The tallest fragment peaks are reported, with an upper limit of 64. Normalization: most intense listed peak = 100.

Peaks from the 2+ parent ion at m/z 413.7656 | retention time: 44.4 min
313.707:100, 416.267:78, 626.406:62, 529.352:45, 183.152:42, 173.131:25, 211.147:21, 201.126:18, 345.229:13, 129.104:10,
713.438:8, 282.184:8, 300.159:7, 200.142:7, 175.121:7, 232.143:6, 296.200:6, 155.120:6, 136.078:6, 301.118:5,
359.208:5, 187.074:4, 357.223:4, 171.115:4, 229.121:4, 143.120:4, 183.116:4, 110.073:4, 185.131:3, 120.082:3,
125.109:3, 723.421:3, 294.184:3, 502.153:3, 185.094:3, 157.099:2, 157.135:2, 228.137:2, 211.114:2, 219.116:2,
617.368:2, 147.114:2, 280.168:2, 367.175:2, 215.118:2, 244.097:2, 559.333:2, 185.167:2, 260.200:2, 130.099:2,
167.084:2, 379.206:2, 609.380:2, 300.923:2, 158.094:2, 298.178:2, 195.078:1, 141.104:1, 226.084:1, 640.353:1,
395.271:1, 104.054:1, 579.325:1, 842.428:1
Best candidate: LSPLALGR - 99%
Modified residues: none
Monoisotopic mass: 825.5072 Da
Error: +11.4 ppm
Cleavages seen: 7 of 7
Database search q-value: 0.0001
Measured neutral mass: 825.517 Da
What each peak is:
- 313.707: y6(2+)
- 416.267: y4
- 626.406: y6
- 529.352: y5
- 183.152: int PL-28
- 173.131: a2
- 211.147: int PL
- 201.126: b2
- 345.229: y3
- 713.438: y7
- 282.184: int PLA
- 175.121: y1
- 232.143: y2
- 357.223: y7(2+)
- 171.115: int LG
- 143.120: int LG-28
- 183.116: b2-18
- 185.131: int LA
- 185.094: int SP
- 157.099: int SP-28
- 157.135: int LA-28
- 280.168: b3-18
- 215.118: y2-17
- 167.084: int SP-18
- 609.380: y6-17
- 158.094: y1-17
- 298.178: b3
- 395.271: int PLAL

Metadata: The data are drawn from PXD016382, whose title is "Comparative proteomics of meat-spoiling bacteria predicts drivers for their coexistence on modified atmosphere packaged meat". Sample details: material: bacterial cells; medium: meat simulation medium; time: exponential growth phase. Protease used: trypsin. The instrument was Q Exactive HF-X, and the fragmentation method was HCD.